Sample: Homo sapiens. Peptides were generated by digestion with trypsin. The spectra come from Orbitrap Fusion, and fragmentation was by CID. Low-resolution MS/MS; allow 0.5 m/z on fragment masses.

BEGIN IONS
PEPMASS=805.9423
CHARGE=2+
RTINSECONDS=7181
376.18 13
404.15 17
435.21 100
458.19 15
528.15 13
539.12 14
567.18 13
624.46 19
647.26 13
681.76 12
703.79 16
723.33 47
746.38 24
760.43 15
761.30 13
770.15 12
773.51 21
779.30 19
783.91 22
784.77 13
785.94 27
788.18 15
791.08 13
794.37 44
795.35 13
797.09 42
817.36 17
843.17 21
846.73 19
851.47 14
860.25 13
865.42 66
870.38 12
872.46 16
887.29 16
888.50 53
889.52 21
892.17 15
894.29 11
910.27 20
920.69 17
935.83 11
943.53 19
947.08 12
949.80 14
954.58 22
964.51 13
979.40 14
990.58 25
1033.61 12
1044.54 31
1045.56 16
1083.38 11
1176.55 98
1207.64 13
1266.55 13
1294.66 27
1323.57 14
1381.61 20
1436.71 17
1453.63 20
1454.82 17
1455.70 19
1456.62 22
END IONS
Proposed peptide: [+229.1629]-SSYGVAAPVDFLR (0.99)
Modified residues: a TMT 6/10/11-plex tag on the N-terminus; Monoisotopic mass: 1609.8667 Da; Backbone bonds with an ion: 9 of 12; From protein: Membrane-associated phosphatidylinositol transfer protein 1 (PITPNM1, O00562); Location: 1190-1202
Ion assignments: 435.21 y3 | 1176.55 b10 | 865.42 b7 | 888.50 y8 | 723.33 b5 | 794.37 b6 | 797.09 p-H2O^2 | 1044.54 y10 | 1294.66 y12 | 746.38 y6 | 889.52 y8+i | 1436.71 b12 | 817.36 y7 | 404.15 b2 | 1045.56 y10+i | 1323.57 b11 | 1207.64 y11 | 376.18 a2 | 795.35 b6+i | 567.18 b3